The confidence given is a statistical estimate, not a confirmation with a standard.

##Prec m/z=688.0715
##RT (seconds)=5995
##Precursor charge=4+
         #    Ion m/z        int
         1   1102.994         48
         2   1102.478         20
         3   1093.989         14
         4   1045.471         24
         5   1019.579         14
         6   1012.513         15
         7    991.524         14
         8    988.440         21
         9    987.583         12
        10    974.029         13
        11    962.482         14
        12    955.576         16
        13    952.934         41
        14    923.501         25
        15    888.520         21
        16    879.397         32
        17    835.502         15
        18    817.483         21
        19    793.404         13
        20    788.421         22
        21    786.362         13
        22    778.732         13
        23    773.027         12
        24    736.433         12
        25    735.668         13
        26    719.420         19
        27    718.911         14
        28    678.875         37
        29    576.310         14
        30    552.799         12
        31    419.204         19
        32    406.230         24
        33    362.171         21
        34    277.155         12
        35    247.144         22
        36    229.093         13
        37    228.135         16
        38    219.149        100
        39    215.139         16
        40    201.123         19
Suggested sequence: FVDAINNAFWEDMDRHPAVDTASK (probable, 90%)
PTMs: none
Matched intensity: 45%
Protein: Ubiquinone biosynthesis monooxygenase COQ6, mitochondrial (NEMVEDRAFT_v1g182839, A7RWT5)
Location: 294-317
Observed mass: 2748.257 Da
Residues the ladder does not order: F1-V2, I5-N6, E11-H16, P17-D20, T21-K24
Identified fragments: 219.149 is a2; 228.135 is int(IN); 229.093 is int(NN); 247.144 is b2; 362.171 is b3; 406.230 is y4; 773.027 is y20³⁺; 786.362 is y14²⁺; 788.421 is y8; 879.397 is y15²⁺; 952.934 is y16²⁺; 988.440 is y17²⁺; 1045.471 is y18²⁺; 1093.989 is y19-NH3²⁺

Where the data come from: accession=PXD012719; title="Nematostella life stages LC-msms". Derived from Nematostella vectensis. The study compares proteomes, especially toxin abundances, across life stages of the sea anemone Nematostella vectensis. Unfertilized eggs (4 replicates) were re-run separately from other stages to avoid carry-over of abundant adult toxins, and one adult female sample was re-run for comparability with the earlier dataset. Protease for the digest: trypsin. Acquisition: HCD on Q Exactive.